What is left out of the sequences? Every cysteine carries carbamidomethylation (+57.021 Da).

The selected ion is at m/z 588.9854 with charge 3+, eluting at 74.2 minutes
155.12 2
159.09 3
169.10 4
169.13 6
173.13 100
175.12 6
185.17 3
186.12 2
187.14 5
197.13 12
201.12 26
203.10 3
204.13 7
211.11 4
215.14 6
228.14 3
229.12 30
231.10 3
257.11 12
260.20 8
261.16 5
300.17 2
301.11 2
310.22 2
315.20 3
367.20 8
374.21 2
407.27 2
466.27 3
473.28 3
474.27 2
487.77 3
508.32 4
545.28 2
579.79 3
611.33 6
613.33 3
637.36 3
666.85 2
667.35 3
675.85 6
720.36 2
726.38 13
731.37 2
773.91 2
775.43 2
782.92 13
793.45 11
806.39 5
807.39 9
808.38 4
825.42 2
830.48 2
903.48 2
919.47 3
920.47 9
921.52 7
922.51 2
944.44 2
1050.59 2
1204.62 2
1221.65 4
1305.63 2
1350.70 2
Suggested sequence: TVLTEGNEKGVETFLK - very strong
Elemental formula: C78H129N19O27; Calculated monoisotopic mass: 1763.9305 Da; Precursor error: +2.2 ppm; Explained intensity: 68%; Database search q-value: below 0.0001; Neutral mass: 1763.934 Da
Matched peaks: 173.13 [a2], 186.12 [int(KG)], 187.14 [int(LT-CO)], 197.13 [int(LT-H2O)], 201.12 [b2], 203.10 [int(TE-CO)], 204.13 [y3 2+], 211.11 [int(VE-H2O)], 215.14 [int(LT)], 229.12 [int(VE)], 231.10 [int(TE)], 260.20 [y2], 301.11 [int(EGN)], 407.27 [y3], 508.32 [y4], 611.33 [y11 2+], 637.36 [y5], 666.85 [y12-H2O 2+], 667.35 [y12-H2O 2+ isotope], 675.85 [y12 2+], 726.38 [y13 2+], 773.91 [y14-H2O 2+], 775.43 [y7-H2O], 782.92 [y14 2+], 793.45 [y7], 1050.59 [y9], 1204.62 [y11-NH3], 1221.65 [y11], 1350.70 [y12]

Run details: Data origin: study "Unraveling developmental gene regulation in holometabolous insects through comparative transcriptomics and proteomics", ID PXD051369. Taxonomy: Bombyx mori. Cryo-milled whole animals lysed in LDS/DTT, short NuPAGE gel run, in-gel trypsin digestion, C18 StageTips; 50 cm C18 nanoLC, Orbitrap Exploris 480, positive mode, top-20 DDA; MaxQuant LFQ. Conditions of this sample: material: whole animal; time: pupa, day 3 post-pupation; stage: pupa. The protease here was trypsin. MS instrument: Orbitrap Exploris 480 | fragmentation: HCD.